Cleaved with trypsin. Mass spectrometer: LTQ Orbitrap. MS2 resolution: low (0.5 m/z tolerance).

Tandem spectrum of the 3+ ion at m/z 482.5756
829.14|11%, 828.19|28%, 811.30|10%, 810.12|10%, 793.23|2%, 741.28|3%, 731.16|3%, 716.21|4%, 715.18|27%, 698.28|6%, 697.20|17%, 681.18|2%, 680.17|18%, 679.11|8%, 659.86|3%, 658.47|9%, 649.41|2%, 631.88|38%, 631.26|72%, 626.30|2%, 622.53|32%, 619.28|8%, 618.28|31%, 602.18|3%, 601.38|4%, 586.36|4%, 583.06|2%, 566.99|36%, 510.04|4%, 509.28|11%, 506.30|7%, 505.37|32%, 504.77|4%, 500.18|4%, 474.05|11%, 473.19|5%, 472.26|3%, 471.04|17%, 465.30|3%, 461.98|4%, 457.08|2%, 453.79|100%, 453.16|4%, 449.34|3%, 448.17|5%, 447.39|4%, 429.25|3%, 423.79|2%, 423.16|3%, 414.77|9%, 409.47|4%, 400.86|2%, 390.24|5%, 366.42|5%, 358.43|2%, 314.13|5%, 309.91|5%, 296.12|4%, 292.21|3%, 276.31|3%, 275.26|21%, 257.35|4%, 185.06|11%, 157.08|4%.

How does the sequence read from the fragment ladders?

At charge 3+, a precursor m/z of 482.5756 gives a neutral mass of 1444.705 Da.

y series, reading in from the C-terminus, initial value water plus a proton (19.018):
y2 275.26: +256.24 = maybe K/Q + K/Q
y3 390.24: +114.98 = D
y4 505.37: +115.13 = D
y5 618.28: +112.91 = L/I
What is left from the last y ion to MH+: 827.43 = a gap, not read here

b series, N-terminal end first, starting from the mass of a proton (1.007):
b2 185.06: +184.05 = a gap consistent with A + L/I, or P + S
b3 314.13: +129.07 = E
b4 429.25: +115.12 = D
b5 500.18: +70.93 = A
b7 715.18: +215.00 = a gap consistent with K/Q + S, or N + T
b8 828.19: +113.01 = L/I

Sequence with mass gaps: [gap 184.05]EDA[gap 215.00]LLDD[gap 256.24]. I and L are not distinguished.

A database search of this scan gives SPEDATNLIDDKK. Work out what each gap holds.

SP weighs 184.085, for the gap of 184.05.
TN weighs 215.091, for the gap of 215.00.
KK weighs 256.190, for the gap of 256.24.
Whole peptide: calculated 1444.705 Da, measured 1444.705.

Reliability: very high
Peak labels: [(275.26, "y2 +KK"), (390.24, "y3 +D"), (505.37, "y4 +D"), (618.28, "y5 +I"), (366.42, "y6^2 +L"), (423.16, "y7^2 +N"), (474.05, "y8^2 +T"), (509.28, "y9^2 +A"), (566.99, "y10^2 +D"), (631.26, "y11^2 +E"), (680.17, "y12^2 +P"), (453.79, "y12^3"), (185.06, "b2 +SP"), (314.13, "b3 +E"), (429.25, "b4 +D"), (500.18, "b5 +A"), (715.18, "b7 +TN"), (828.19, "b8 +L"), (471.04, "b9^2 +I"), (296.12, "b3-H2O"), (697.20, "b7-H2O"), (157.08, "a2"), (506.30, "y4+i"), (619.28, "y5+i"), (698.28, "b7-H2O+i"), (716.21, "b7+i"), (829.14, "b8+i")]